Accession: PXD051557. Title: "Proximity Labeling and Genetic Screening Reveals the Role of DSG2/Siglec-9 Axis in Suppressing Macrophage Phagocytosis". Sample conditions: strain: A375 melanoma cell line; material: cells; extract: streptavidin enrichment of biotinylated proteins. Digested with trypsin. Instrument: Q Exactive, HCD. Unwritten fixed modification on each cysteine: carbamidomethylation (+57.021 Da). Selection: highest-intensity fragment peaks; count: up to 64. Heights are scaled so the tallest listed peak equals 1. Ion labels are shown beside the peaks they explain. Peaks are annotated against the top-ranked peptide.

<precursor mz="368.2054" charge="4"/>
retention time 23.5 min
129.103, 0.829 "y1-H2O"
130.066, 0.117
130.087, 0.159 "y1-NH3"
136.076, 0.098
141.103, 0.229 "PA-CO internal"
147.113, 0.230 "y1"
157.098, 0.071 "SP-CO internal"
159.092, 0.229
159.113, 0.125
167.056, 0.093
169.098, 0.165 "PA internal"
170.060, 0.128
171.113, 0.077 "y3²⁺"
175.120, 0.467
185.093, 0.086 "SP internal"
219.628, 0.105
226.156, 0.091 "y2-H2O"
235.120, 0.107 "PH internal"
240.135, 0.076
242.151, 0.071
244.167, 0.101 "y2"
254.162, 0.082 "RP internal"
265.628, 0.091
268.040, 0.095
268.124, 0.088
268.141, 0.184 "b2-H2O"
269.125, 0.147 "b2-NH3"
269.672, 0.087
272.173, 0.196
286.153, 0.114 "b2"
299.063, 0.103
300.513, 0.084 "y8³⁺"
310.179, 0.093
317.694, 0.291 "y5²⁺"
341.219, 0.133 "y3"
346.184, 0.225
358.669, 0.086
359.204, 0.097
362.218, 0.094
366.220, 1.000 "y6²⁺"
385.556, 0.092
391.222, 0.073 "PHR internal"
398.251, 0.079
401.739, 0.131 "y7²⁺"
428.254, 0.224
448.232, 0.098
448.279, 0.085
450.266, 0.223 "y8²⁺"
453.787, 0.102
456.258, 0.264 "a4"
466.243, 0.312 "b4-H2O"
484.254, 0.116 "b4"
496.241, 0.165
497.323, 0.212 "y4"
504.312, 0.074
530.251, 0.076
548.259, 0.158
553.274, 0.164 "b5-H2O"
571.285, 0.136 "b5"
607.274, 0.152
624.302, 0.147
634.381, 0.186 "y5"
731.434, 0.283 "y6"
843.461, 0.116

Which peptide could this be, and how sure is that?
1. ERPTSPAPHRPPK (confidence 0.99)

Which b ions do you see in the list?
b2, b4 and b5.

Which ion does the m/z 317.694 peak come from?
m/z 317.694 represents y5²⁺, namely the last 5 residues (HRPPK), charge 2+.

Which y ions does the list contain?
y1, y2, y3, y4, y5, y6, y7 and y8.

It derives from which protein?
NAD-dependent protein deacylase sirtuin-6 (SIRT6, Q8N6T7), residues 334 to 346.